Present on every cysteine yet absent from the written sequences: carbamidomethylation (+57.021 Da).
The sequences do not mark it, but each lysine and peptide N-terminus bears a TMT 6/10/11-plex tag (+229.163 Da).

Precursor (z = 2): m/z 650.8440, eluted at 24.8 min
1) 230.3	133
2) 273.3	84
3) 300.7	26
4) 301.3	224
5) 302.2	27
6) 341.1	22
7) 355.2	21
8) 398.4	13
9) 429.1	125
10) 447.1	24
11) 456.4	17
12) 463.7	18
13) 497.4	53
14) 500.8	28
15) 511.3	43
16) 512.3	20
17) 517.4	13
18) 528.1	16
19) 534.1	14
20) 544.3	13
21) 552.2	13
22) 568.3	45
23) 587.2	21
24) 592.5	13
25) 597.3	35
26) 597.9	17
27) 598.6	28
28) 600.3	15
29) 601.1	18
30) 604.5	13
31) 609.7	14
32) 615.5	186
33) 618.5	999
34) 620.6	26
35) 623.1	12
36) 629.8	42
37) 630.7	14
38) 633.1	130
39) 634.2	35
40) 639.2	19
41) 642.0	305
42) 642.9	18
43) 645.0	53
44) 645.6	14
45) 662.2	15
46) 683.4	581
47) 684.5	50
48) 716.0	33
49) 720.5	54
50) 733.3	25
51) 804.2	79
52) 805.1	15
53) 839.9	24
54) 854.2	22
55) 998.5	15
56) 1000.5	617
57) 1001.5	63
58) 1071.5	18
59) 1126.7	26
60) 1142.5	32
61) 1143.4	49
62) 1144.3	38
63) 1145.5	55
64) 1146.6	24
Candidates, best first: {"APVADGNGSAGR": "99%"}
Elemental formula: C50[13C]4H90N17[15N]O19 | Precursor mass error: +0.0 ppm | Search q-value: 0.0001 | Organism: Mus musculus | Order not shown by the fragments: P2-V3, G6-N7, G8-G11
Ions assigned: {"273.3": "a1", "301.3": "b1", "429.1": "y5-H2O", "447.1": "y5", "497.4": "b3", "500.8": "y11++", "568.3": "b4", "618.5": "y7", "642.0": "precursor-H2O++", "683.4": "b5", "684.5": "b5 isotope", "733.3": "y8", "804.2": "y9", "805.1": "y9 isotope", "1000.5": "y11", "1001.5": "y11 isotope", "1126.7": "b11"}

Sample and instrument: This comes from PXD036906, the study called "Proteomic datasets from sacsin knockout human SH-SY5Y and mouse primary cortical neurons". The material is from Mus musculus. Lysates acetone precipitated, reduced, alkylated, trypsin digested, TMT labelled and mixed, high pH reversed-phase fractionated into 24 concatenated fractions; nanoLC C18 on Orbitrap Fusion Lumos in SPS-MS3 mode. Digestion of the proteins employed trypsin. Ions fragmented via CID. Fragments were measured at unit resolution, so match them within 0.5 m/z.